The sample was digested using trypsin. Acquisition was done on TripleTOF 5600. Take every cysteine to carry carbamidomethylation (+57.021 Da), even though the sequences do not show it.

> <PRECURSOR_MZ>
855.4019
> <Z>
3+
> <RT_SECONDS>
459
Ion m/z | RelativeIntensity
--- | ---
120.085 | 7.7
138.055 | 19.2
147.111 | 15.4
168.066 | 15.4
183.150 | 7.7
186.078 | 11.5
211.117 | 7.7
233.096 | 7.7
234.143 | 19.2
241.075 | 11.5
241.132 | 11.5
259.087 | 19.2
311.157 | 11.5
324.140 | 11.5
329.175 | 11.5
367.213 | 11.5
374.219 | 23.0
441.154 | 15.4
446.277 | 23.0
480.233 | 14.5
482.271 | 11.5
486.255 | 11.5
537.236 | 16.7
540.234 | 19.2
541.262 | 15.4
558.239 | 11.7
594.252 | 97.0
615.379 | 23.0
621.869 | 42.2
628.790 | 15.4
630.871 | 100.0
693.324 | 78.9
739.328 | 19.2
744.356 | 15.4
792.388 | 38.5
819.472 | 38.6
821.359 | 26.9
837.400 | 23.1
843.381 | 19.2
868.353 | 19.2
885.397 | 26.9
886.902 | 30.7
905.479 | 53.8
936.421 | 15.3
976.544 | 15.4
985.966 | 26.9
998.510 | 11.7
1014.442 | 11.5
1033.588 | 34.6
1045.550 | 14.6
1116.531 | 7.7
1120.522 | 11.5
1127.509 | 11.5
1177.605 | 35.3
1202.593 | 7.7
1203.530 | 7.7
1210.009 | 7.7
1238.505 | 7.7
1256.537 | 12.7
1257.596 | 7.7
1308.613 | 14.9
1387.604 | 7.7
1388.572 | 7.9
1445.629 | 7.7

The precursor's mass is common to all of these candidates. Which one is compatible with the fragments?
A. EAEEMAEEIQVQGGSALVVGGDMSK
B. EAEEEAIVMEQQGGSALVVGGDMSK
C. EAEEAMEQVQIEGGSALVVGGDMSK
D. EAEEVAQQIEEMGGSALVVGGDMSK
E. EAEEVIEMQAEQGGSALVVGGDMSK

EAEEVAQQIEEMGGSALVVGGDMSK (D). Matched b and y ion counts: 9 for A, 9 for B, 9 for C, 13 for D and 10 for E.

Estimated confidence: 99%
Fragment assignments: 147.111: y1 | 234.143: y2 | 441.154: b4-H2O | 537.236: y5 | 540.234: b5-H2O | 558.239: b5 | 594.252: y6 | 693.324: y7 | 739.328: b7-H2O | 792.388: y8 | 868.353: b8-NH3 | 885.397: b8 | 905.479: y9 | 1045.550: y11-H2O | 1127.509: b10 | 1177.605: y13 | 1308.613: y14 | 1387.604: b12